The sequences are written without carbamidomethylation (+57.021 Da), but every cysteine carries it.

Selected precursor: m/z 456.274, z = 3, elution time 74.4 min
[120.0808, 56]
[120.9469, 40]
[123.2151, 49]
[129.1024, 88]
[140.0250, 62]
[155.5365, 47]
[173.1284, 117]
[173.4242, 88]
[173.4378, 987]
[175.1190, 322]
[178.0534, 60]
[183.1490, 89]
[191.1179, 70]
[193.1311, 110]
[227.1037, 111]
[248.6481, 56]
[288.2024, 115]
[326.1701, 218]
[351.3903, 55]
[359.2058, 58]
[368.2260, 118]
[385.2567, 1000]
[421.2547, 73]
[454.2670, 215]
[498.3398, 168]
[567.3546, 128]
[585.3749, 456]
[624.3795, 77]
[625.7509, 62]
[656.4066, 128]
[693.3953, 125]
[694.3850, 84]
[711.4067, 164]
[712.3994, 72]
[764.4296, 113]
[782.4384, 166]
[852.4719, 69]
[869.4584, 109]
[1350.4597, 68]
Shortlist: {"KPEVIGSASLPLR": "very high"}
Mods: none
Monoisotopic mass: 1365.7980 Da
Protein match: C2 domain-containing protein 3 (C2cd3, Q52KB6)
Position in protein: 639-651
Organism: Mus musculus
Peak identities:
175.12: y_1
193.13: y_3 2+
227.10: int. PE
288.20: y_2
326.17: int. PEV
368.23: y_3-NH3
385.26: y_3
454.27: b_4
498.34: y_4
567.35: b_5
585.37: y_5
624.38: b_6
656.41: y_6
693.40: b_7-H2O
694.39: b_7-NH3
711.41: b_7
764.43: b_8-H2O
782.44: b_8
869.46: b_9

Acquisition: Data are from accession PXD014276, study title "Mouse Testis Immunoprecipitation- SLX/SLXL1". The biological source of the sample is Mus musculus. Conditions of this sample: material: testis lysate; treatment: SLX/SLXL1 antibody immunoprecipitation. Proteolysis was carried out with trypsin. Fragmented by HCD.